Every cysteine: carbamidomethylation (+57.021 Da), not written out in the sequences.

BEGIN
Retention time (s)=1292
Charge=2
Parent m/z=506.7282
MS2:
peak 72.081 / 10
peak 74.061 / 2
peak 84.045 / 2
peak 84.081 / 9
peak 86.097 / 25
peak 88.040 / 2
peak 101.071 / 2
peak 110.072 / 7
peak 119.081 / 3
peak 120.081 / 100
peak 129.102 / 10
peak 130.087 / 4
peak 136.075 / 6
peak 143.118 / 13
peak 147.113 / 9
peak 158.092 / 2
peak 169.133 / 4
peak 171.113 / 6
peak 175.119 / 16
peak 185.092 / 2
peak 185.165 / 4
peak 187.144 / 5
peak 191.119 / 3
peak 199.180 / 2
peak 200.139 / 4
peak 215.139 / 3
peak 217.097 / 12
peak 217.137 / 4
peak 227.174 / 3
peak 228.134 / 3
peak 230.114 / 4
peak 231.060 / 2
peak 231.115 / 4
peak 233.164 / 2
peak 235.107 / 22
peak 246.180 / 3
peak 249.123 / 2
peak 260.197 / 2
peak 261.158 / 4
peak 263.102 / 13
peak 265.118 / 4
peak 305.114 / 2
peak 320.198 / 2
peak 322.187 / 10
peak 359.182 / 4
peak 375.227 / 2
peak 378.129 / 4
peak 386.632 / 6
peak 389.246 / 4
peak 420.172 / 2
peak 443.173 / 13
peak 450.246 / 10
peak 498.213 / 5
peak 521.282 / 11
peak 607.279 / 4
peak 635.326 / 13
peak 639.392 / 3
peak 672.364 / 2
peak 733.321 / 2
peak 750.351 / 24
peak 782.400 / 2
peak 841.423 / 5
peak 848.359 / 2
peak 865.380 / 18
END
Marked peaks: 175.119: y1; 322.187: y2; 450.246: y3; 521.282: y4; 635.326: y5; 750.351: y6; 865.380: y7; 263.102: b2; 378.129: b3; 158.092: y1-NH3; 733.321: y6-NH3; 848.359: y7-NH3; 235.107: a2; 498.213: precursor-NH3^2+; 231.060: internal-DD; 84.045: imm(Q-NH3); 88.040: imm(D); 101.071: imm(Q); 120.081: imm(F)
Best candidate: FDDNAQFR
Match confidence: 99%
Modifications: none | Theoretical neutral mass: 1011.4410 Da | Explained intensity: 53% | Bonds covered: 7 of 7 | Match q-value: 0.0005 | Protein match: Succinate--CoA ligase [ADP-forming] subunit beta, mitochondrial (PSYICH_LOCUS8601, A0A9P0CZ46) | Observed mass: 1011.442 Da

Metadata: Taxonomy: Psylliodes chrysocephalus. The sample: material: whole body, adult females (pool of 4). Proteolytic enzyme: trypsin. Instrument: Q Exactive; fragmentation: HCD.